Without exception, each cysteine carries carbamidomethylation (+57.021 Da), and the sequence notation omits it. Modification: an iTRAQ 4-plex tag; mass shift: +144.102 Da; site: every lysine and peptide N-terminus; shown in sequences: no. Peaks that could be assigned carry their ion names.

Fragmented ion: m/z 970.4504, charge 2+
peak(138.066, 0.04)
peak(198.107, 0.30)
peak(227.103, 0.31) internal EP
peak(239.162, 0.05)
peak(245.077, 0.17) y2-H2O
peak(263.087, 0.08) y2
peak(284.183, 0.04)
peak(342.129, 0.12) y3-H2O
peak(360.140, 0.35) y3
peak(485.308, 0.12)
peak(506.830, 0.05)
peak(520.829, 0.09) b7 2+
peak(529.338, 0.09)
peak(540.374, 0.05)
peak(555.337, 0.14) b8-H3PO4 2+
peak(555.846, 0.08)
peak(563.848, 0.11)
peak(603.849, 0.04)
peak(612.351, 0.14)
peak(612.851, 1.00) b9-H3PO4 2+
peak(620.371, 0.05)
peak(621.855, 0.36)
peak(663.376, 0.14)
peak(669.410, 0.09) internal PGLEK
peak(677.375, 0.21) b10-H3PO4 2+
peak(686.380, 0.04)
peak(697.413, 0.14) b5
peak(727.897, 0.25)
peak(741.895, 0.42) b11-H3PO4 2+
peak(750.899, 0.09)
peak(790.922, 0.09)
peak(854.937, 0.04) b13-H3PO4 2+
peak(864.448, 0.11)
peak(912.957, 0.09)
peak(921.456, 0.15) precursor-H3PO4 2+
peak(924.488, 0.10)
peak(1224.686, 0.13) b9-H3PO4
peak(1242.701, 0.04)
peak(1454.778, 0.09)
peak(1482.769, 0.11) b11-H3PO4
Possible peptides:
#1 RPGLEKAS[Phospho]DEEPED | 99%
Elemental formula: C72[13C]6H127N20[15N]2O33P; Share of listed intensity explained: 58%; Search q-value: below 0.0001; Protein: DIS3-like exonuclease 2 (Dis3l2, Q8CI75); Species: Mus musculus; Precursor neutral mass: 1938.886 Da; Residues whose order the peaks leave open: R1-E5, K6-A7, S8-E11, E13-D14

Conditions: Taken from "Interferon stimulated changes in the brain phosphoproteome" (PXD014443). Organism(s): Mus musculus. Experimental condition: material: primary astrocytes; extract: singly phosphorylated peptides; fraction: 2. Digestion protease: trypsin. Spectrometer: Q Exactive.